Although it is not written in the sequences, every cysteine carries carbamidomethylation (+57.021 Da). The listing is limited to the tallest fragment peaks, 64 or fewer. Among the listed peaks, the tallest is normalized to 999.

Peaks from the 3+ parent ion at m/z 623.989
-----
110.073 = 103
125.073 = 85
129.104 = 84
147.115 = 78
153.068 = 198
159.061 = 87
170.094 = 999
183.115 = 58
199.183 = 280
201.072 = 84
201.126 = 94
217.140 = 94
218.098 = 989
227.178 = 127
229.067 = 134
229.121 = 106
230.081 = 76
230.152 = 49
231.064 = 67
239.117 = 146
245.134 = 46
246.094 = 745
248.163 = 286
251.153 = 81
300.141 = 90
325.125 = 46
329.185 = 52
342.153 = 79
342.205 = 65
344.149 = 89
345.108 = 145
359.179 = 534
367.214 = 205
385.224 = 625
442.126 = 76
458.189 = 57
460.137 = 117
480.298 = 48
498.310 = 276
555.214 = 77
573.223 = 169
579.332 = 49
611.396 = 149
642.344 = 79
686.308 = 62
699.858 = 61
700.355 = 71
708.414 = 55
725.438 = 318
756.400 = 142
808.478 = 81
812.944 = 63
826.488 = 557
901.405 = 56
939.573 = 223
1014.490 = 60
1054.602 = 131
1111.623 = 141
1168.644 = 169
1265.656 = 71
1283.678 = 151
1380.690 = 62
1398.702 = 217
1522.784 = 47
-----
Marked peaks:
218.098  a2
246.094  b2
385.224  y3
826.488  y7
359.179  b3
725.438  y6
248.163  y2
199.183  internal IL-CO
498.310  y4
939.573  y8
1398.702  y13
367.214  y3-H2O
1168.644  y11
1283.678  y12
611.396  y5
239.117  internal HT
345.108  internal DDGG
756.400  y14++
1111.623  y10
229.067  b2-NH3
1054.602  y9
227.178  internal IL
229.121  internal LD
110.073  imm. H
201.126  internal LD-CO
217.140  internal MI-CO
344.149  internal LDD
129.104  y1-H2O
251.153  internal IH
808.478  y7-H2O
642.344  y12++
342.153  b3-NH3
147.115  y1
230.081  internal DGG
700.355  y13++ 13C
1265.656  y12-H2O
231.064  internal DD
342.205  internal ILD
812.944  y15++
1380.690  y13-H2O
699.858  y13++
708.414  y6-NH3
329.185  internal LTN
230.152  y2-H2O
480.298  y4-H2O
245.134  internal MI
Top candidate: NMILDDGGDLTNLIHTK, probability 0.99
Elemental formula: C79H132N22O28S
Explained intensity: 78%
Bonds covered: 15 of 16
Precursor neutral mass: 1868.945 Da
Order taken from the database: N1-M2

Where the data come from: The sample comes from Homo sapiens. The peptide ions were fragmented by HCD.